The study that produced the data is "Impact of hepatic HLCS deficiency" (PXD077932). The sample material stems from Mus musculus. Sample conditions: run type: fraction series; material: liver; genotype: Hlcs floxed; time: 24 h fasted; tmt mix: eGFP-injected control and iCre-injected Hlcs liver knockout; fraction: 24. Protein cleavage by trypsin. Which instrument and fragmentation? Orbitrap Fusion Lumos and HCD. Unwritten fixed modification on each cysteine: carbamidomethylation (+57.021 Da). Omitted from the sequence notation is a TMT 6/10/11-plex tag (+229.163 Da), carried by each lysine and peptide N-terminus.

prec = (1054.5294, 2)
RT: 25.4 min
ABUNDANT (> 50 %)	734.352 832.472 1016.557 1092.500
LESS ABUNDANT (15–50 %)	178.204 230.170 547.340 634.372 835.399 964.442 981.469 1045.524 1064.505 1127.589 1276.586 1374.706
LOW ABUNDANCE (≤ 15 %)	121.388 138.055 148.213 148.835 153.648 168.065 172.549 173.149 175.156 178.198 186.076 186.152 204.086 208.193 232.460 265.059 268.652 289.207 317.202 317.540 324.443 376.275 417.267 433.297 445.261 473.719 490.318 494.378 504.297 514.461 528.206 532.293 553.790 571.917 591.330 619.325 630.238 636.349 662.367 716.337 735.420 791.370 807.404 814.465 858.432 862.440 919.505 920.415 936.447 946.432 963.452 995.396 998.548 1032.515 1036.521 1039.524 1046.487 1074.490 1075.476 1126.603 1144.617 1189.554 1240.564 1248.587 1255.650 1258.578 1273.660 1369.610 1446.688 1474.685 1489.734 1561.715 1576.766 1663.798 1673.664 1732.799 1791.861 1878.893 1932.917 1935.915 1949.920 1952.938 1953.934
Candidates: {"SQSSDTEQPSPTSGGGK": "99%"}
Chemical formula: C80[13C]8H144N22[15N]2O35
Intensity explained: 79%
Bond coverage: 16 of 16
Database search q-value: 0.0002
Protein: Eukaryotic translation initiation factor 4B (Eif4b, Q8BGD9)
Precursor neutral mass: 2107.044 Da
Order not shown by the fragments: none
Marked peaks: y1 (376.275), y2 (433.297), y3 (490.318), y4 (547.340), y5 (634.372), y6 (735.420), y7 (832.472), y8 (919.505), y9 (1016.557), y10 (1144.617), y11 (1273.660), y12 (1374.706), y13 (1489.734), y14 (1576.766), y15 (1663.798), y16 (1791.861), b1 (317.202), b2 (445.261), b3 (532.293), b4 (619.325), b5 (734.352), b6 (835.399), b7 (964.442), b8 (1092.500), b9 (1189.554), b10 (1276.586), b12 (1474.685), b13 (1561.715), y7-18 (814.465), y9-18 (998.548), y10-18 (1126.603), y10-17 (1127.589), y11-18 (1255.650), b5-18 (716.337), b7-18 (946.432), b8-18 (1074.490), b8-17 (1075.476), b10-18 (1258.578), a1 (289.207), a2 (417.267), a3 (504.297), a4 (591.330), a6 (807.404), a7 (936.447), a8 (1064.505), a10 (1248.587), a12 (1446.688), parent-18^2+ (1045.524), tag ion (230.170)